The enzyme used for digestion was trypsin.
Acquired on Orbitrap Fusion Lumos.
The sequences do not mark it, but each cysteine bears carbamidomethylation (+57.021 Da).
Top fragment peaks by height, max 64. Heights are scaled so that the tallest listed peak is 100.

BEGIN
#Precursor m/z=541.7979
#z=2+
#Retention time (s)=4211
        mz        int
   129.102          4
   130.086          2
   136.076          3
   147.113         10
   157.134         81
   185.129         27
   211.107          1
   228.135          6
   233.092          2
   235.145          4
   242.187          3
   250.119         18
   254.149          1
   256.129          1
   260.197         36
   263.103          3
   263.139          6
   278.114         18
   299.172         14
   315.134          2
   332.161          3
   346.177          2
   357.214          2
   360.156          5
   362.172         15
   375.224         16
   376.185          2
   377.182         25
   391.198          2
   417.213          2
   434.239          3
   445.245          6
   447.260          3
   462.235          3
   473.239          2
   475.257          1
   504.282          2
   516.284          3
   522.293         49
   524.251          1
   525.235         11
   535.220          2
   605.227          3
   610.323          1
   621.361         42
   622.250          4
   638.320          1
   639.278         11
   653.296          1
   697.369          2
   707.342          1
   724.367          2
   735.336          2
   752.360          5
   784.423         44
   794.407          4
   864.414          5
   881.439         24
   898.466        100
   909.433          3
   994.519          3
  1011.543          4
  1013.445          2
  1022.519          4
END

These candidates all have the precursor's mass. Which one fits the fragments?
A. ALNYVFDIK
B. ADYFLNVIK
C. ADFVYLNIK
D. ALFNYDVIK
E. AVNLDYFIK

Choice A, ALNYVFDIK. Totals of matched b and y ions: 11 for A, 3 for B, 4 for C, 5 for D and 3 for E.

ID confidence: 99%
Peaks accounted for: 147.113 y1; 260.197 y2; 375.224 y3; 522.293 y4; 621.361 y5; 784.423 y6; 898.466 y7; 1011.543 y8; 185.129 b2; 299.172 b3; 462.235 b4; 129.102 y1-H2O; 130.086 y1-NH3; 242.187 y2-H2O; 357.214 y3-H2O; 504.282 y4-H2O; 881.439 y7-NH3; 994.519 y8-NH3; 157.134 a2; 434.239 a4; 228.135 internal LN; 235.145 internal YV-CO; 250.119 internal NY-CO; 263.103 internal FD; 263.139 internal YV; 278.114 internal NY; 362.172 internal VFD; 376.185 internal FDI; 377.182 internal NYV; 391.198 internal LNY; 475.257 internal VFDI; 524.251 internal NYVF; 525.235 internal YVFD; 136.076 Y immonium